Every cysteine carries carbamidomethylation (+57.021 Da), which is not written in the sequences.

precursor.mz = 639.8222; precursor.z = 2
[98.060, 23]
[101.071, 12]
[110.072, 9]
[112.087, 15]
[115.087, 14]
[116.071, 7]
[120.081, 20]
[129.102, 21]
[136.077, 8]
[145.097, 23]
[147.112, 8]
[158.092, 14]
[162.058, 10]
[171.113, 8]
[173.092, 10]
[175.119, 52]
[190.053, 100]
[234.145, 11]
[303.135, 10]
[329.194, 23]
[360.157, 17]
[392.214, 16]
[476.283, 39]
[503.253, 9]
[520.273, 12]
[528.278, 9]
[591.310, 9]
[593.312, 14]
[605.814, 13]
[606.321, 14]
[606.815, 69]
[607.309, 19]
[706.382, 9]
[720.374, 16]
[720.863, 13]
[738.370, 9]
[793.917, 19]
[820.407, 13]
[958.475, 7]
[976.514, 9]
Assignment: [Acetyl]-M[Oxidation]IGVNSVQSASK
Probability: 99%
Mods: acetylation on the N-terminus and oxidation on M1 | Share of listed intensity explained: 35% | Protein match: Pleckstrin and Sec7 domain containing 3 (Psd3, Q8C0E9) | Protein positions: 1-12 | Neutral mass: 1277.630 Da
Annotation: 147.112: y1 +K | 234.145: y2 +S | 392.214: y4 +SA | 520.273: y5 +Q | 706.382: y7 +SV | 820.407: y8 +N | 976.514: y10 +GV | 190.053: b1 +[Acetyl]-M[Oxidation] | 303.135: b2 +I | 360.157: b3 +G | 129.102: y1-H2O | 503.253: y5-NH3 | 162.058: a1 | 101.071: imm. Q

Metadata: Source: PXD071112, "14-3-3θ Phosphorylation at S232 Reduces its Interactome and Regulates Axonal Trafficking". The sample was prepared from Mus musculus. Proteins were digested with trypsin. Fragmentation was carried out by HCD, with LTQ Orbitrap Velos as the instrument.